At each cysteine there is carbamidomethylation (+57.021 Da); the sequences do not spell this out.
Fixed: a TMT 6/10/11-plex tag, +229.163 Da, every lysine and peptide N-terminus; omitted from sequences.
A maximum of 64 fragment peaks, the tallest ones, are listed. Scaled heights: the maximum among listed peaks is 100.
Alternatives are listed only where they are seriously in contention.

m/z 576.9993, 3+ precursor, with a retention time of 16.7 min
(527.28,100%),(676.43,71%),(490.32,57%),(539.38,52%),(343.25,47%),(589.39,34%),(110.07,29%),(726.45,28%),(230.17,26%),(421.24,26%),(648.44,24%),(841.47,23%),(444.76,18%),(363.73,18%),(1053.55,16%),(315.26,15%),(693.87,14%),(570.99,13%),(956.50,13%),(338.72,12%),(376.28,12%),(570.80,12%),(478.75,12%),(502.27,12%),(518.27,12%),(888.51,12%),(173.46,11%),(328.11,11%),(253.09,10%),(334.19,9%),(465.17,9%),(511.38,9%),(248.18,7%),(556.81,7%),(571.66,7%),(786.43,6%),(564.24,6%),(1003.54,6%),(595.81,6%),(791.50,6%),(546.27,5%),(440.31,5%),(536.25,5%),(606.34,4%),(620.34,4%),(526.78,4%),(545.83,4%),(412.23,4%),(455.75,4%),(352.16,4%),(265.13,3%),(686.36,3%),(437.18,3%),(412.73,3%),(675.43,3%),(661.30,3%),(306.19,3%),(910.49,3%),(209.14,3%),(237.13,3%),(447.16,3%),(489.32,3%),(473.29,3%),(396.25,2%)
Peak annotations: y1 +K (376.28), y2 +N (490.32), y3 +V (589.39), y4 +H (726.45), y4++ (363.73), y5 +D (841.47), y5++ (421.24), y6 +N[Deamidated] (956.50), y6++ (478.75), y7 +P (1053.55), y7++ (527.28), y8++ +H (595.81), y10++ +PV (693.87), b1 +I (343.25), b2 +P (440.31), b3 +V (539.38), b4 +H (676.43), b4++ (338.72), b6 +PN[Deamidated] (888.51), b6++ (444.76), b7 +D (1003.54), b7++ (502.27), b8++ +H (570.80), b9++ +V (620.34), y2-NH3 (473.29), y5-H2O++ (412.23), y5-NH3++ (412.73), y7-H2O++ (518.27), a1 (315.26), a3 (511.38), a4 (648.44), precursor-H2O+++ (570.99), internal VH-CO (209.14), internal VH (237.13), internal DH (253.09), internal PN[Deamidated]D (328.11), internal PVH (334.19), internal DHV (352.16), internal HPN[Deamidated]D (465.17), internal PVHPN[Deamidated] (546.27), internal PN[Deamidated]DHV (564.24), internal PVHPN[Deamidated]D (661.30), immonium H (110.07), whole tag (230.17)
Ranking: {"IPVHPN[Deamidated]DHVNK": "99%"}
PTMs: deamidation on N6
Monoisotopic mass: 1727.9724 Da
Matched intensity: 90%
Bonds covered: 10 of 10
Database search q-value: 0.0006
From protein: Fumarate hydratase, mitochondrial (FH, P07954)
Protein positions: 173-183
Organism: Homo sapiens
Order not shown by the fragments: none

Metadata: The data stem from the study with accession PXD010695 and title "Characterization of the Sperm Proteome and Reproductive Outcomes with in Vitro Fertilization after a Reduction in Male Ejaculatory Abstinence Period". The biological material was derived from Homo sapiens. Recorded for this sample: material: sperm from semen; clinical group: normal. The enzyme used for digestion was trypsin. Setup: Orbitrap Fusion, HCD.